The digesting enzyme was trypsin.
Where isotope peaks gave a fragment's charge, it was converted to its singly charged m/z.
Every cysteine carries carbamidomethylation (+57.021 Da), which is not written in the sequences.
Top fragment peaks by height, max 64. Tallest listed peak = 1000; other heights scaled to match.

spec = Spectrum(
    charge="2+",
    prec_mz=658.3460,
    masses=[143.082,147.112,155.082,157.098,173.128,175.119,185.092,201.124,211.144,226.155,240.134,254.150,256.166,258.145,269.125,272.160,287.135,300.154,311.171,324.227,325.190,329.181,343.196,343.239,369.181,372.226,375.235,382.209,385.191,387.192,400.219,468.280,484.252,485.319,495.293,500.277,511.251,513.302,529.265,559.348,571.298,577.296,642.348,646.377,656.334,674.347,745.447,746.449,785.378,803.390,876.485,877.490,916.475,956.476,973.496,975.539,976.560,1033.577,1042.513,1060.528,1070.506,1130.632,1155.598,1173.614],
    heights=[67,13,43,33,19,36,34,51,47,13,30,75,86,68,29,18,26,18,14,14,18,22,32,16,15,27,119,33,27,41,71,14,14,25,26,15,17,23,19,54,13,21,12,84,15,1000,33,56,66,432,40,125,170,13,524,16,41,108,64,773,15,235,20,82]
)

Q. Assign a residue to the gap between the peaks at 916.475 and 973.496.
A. The gap amounts to 57.021; the matching residue is glycine (G) at residue mass 57.021.

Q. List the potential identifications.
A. AALSGLEPSDSIR
P(correct): 99%

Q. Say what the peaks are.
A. 175.119 y1 +R; 375.235 y3 +SI; 577.296 y5 +SD; 674.347 y6 +P; 803.390 y7 +E; 916.475 y8 +L; 973.496 y9 +G; 1060.528 y10 +S; 1173.614 y11 +L; 143.082 b2 +AA; 256.166 b3 +L; 343.196 b4 +S; 400.219 b5 +G; 513.302 b6 +L; 642.348 b7 +E; 656.334 y6-H2O; 785.378 y7-H2O; 956.476 y9-NH3; 1042.513 y10-H2O; 1155.598 y11-H2O; 325.190 b4-H2O; 382.209 b5-H2O; 495.293 b6-H2O; 372.226 a5; 157.098 int(PS-CO); 173.128 int(LS-CO); 185.092 int(PS); 201.124 int(LS); 240.134 int(LSG-H2O); 254.150 int(ALS-H2O); 258.145 int(LSG); 272.160 int(ALS); 300.154 int(GLE); 329.181 int(ALSG)

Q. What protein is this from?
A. Pachytene checkpoint protein 2 homolog (LOC118265887, A0A9R0CZH1, Spodoptera frugiperda), residues 248 to 260 (shared; other genes: 2).

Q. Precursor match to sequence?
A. The computed m/z is 658.3462; the error is therefore -0.4 ppm.

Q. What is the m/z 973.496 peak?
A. m/z 973.496 = y9; the last 9 residues (GLEPSDSIR), charge 1+.